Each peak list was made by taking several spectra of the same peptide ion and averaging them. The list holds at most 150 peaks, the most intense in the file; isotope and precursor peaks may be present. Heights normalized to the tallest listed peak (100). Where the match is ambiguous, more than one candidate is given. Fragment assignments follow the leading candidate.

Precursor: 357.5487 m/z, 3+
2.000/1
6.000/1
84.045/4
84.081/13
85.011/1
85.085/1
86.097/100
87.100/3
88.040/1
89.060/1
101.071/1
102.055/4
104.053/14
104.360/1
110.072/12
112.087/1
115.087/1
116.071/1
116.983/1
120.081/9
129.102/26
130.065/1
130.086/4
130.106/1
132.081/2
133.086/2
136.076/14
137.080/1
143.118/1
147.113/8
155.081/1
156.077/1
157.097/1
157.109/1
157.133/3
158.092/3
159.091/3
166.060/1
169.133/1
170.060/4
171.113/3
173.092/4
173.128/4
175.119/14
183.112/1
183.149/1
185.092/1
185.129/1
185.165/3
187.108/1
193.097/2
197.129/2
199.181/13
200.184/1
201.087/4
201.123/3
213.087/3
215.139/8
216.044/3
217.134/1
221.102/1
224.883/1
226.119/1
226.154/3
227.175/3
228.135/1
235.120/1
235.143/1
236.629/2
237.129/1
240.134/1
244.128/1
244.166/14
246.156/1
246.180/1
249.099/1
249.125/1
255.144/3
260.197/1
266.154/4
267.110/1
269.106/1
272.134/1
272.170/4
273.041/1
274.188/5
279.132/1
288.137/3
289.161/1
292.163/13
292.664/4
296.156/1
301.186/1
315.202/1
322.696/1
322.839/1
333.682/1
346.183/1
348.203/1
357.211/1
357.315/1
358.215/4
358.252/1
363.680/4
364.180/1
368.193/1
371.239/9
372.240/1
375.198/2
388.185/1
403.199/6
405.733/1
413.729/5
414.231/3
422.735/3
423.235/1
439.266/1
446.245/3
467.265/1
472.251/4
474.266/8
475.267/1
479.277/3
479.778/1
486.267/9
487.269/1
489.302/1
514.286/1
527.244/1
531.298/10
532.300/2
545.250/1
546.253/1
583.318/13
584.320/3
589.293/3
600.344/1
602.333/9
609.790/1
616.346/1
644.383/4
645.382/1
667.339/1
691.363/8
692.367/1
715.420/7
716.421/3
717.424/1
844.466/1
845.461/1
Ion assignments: imm(E-H2O) at 84.05, imm(K-NH3) at 84.08, imm(K-NH3) iso1 at 85.09, imm(L/I) at 86.10, imm(L/I) iso1 at 87.10, imm(E) at 102.06, imm(R-NH3) at 112.09, y_1-H2O at 157.11, y_1-NH3 at 158.09, y_1 at 175.12, a_2 at 199.18, a_2 iso1 at 200.18, b_2 at 227.18, y_4++ at 266.15, y_2-NH3 at 272.13, y_2 at 289.16, y_5++ at 322.70, y_7-H2O++ at 413.73, y_7-H2O++ iso1 at 414.23, y_7++ at 422.74, y_7++ iso1 at 423.24, y_8++ at 479.28, y_8++ iso1 at 479.78, y_4 at 531.30, y_4 iso1 at 532.30, y_5 at 644.38, y_5 iso1 at 645.38, y_6 at 715.42, y_6 iso1 at 716.42, y_6 iso2 at 717.42, y_7 at 844.47, y_7 iso1 at 845.46
Plausible peptides:
1. ILEALKNNR, 0.99
Mods: none
Monoisotopic mass: 1069.6244 Da
Matched intensity: 38%
From protein: UDP-N-acetylglucosamine 2-epimerase (wecB, P27828)
Organism: Escherichia coli
Order not shown by the fragments: K6-N7

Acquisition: Source species: Escherichia coli. Fragmentation by HCD.